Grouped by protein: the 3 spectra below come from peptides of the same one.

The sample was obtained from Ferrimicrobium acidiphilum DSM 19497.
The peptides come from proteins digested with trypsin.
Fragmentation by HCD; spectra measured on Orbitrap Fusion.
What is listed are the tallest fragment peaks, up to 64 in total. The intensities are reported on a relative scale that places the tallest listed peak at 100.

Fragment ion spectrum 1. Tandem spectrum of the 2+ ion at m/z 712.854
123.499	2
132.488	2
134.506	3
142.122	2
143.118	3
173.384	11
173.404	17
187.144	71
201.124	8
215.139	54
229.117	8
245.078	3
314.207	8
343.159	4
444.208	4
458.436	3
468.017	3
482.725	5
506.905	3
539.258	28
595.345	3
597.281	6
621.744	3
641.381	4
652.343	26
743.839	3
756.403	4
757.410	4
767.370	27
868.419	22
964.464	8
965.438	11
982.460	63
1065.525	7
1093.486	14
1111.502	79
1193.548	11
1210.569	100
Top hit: TIVENTDLGSGYR
Confidence: very high, 99%
Ions assigned: 187.144 -> a2, 201.124 -> VE-CO internal, 215.139 -> b2, 229.117 -> VE internal, 314.207 -> b3, 343.159 -> VEN internal, 444.208 -> VENT internal, 482.725 -> y9-H2O^2, 539.258 -> y5, 597.281 -> y11-NH3^2, 652.343 -> y6, 767.370 -> y7, 868.419 -> y8, 965.438 -> y9-NH3, 982.460 -> y9, 1093.486 -> y10-H2O, 1111.502 -> y10, 1193.548 -> y11-NH3, 1210.569 -> y11

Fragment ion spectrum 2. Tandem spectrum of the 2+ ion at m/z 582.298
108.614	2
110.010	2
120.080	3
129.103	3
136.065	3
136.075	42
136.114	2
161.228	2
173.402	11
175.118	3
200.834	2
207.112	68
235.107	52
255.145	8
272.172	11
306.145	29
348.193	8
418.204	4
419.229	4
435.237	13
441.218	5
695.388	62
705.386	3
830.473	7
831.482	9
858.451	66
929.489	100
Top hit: AYAYLFYPR
Confidence: very high, 99%
Ions assigned: 120.080 -> immonium F, 136.075 -> immonium Y, 175.118 -> y1, 207.112 -> a2, 235.107 -> b2, 255.145 -> y2-NH3, 272.172 -> y2, 306.145 -> b3, 348.193 -> AYL internal, 435.237 -> y3, 695.388 -> y5, 858.451 -> y6, 929.489 -> y7

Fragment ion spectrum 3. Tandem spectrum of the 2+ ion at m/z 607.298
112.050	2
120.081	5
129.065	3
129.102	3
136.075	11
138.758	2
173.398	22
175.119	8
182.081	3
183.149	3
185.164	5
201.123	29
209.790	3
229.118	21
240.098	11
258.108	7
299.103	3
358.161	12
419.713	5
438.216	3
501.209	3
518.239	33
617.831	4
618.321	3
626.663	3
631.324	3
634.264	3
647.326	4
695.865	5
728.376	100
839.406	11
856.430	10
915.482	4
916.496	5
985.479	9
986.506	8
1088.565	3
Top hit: DLEQPIPMDR
Confidence: very high, 99%
Ions assigned: 175.119 -> y1, 201.123 -> a2, 229.118 -> b2, 240.098 -> EQ-H2O internal, 258.108 -> EQ internal, 358.161 -> b3, 419.713 -> y7-H2O^2, 501.209 -> y4-NH3, 518.239 -> y4, 631.324 -> y5, 728.376 -> y6, 839.406 -> y7-NH3, 856.430 -> y7, 985.479 -> y8

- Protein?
  Transcription-repair-coupling factor (mfd, A0A0D8FXS6).

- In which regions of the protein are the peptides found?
  DLEQPIPMDR (598-607), AYAYLFYPR (893-901), TIVENTDLGSGYR (915-927).

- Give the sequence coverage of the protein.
  32 of 1126 residues covered (3%).